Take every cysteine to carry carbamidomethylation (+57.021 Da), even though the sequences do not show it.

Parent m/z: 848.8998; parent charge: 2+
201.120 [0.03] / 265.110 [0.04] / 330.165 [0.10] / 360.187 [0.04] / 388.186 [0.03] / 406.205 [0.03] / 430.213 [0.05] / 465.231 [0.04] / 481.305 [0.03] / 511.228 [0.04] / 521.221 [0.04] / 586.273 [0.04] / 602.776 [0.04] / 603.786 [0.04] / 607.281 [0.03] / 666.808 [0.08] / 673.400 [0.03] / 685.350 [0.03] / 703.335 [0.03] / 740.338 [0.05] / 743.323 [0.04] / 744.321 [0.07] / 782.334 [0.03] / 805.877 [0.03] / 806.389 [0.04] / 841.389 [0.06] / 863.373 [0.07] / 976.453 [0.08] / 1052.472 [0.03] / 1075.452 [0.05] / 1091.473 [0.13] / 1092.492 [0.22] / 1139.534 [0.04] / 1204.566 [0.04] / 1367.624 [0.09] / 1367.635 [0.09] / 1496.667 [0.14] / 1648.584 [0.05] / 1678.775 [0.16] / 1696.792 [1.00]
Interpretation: SLEYLDLSFNQMSK + a sodium ion in place of a proton (+21.982 Da) (site open) (prob. 90%)
Peak identities: {"1696.792": "p", "1496.667": "y12", "1091.473": "y9", "330.165": "b3", "1367.624": "y11", "841.389": "y7", "740.338": "y12-NH3²⁺", "1204.566": "b10", "602.776": "y10²⁺", "743.323": "b6", "201.120": "b2", "607.281": "y5"}

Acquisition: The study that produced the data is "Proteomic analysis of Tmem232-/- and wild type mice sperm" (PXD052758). The sample was sourced from Mus musculus. Digestion was done with trypsin. The measurements were made on timsTOF Pro. Peaks come from MaxQuant's processed lists, in which most multiply charged fragments are given as 1+.